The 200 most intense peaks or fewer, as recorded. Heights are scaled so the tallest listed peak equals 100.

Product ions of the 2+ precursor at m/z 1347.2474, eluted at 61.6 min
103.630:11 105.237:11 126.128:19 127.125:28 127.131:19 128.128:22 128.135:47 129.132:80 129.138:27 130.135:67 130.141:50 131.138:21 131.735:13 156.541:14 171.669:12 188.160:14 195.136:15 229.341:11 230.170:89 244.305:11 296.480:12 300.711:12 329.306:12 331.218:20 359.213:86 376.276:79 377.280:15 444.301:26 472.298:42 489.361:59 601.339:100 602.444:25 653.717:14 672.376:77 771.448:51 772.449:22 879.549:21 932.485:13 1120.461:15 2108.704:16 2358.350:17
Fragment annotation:
126.128 reporter
127.125 reporter
127.131 reporter
128.128 reporter
128.135 reporter
129.132 reporter
129.138 reporter
130.135 reporter
130.141 reporter
131.138 reporter
230.170 cleaved tag
331.218 a1
359.213 b1
376.276 y1
377.280 y1 13C
444.301 a2
472.298 b2
489.361 y2
601.339 b3
602.444 y3
672.376 b4
771.448 b5
772.449 b5 13C
879.549 y5
Peptide call: (tmt)-ELEAVC(cam)QDVLSLLDNYLIK(tmt) (99%)
Formula: C115[13C]8H203N25[15N]2O37S
Precursor mass error: +1.5 ppm
Cleavages seen: 9 of 18
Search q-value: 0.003
From protein: 14-3-3 protein gamma (Ywhag, P61982)
Protein's organism: Mus musculus
Order not fixed by the main ion series: C6-D14, N15-Y16

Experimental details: The origin of the sample is Mus musculus. The sample: strain: C57BL/6 background; material: tibialis anterior muscle; health: mixed: healthy and Duchenne muscular dystrophy models; multiplexed genotypes: wild type, mdx, mdx52 (3 mice each); fraction: IEF fraction 11. The digest was prepared with trypsin. MS instrument: Q Exactive | fragmentation: HCD.